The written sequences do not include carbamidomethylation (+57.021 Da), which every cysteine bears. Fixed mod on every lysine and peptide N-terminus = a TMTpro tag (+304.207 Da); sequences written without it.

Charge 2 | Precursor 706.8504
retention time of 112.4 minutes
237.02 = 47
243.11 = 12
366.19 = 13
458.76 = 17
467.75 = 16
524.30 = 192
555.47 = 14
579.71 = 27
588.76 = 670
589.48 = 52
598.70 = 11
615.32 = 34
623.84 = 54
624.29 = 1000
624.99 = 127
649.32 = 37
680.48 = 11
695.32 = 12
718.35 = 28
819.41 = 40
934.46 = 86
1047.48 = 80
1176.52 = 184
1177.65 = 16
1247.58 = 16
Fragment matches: {"237.02": "y2", "366.19": "y3", "695.32": "y6", "718.35": "b3", "819.41": "b4", "934.46": "b5", "1047.48": "b6", "1176.52": "b7", "1177.65": "b7 13C", "1247.58": "b8"}
First choice: SYYTDLEAF, probable, 90%
Mods: only the fixed ones; Theoretical neutral mass: 1411.6832 Da; Precursor mass error: +2.2 ppm; Source protein: Rod cGMP-specific 3',5'-cyclic phosphodiesterase subunit beta (Pde6b, P23440); Protein positions: 580-588; Taxon: Mus musculus; Neutral mass: 1411.686 Da; Residues whose order the peaks leave open: S1-Y3

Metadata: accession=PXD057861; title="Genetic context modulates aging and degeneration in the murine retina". This sample is of Mus musculus origin. Experimental condition: material: retina; mixed conditions: nine mouse strains at 4, 12 and 18 months, both sexes, plus pooled carrier channel. For digestion, trypsin was used. Fragmentation: CID; instrument: Orbitrap Eclipse. Fragment m/z values are accurate only to about 0.5.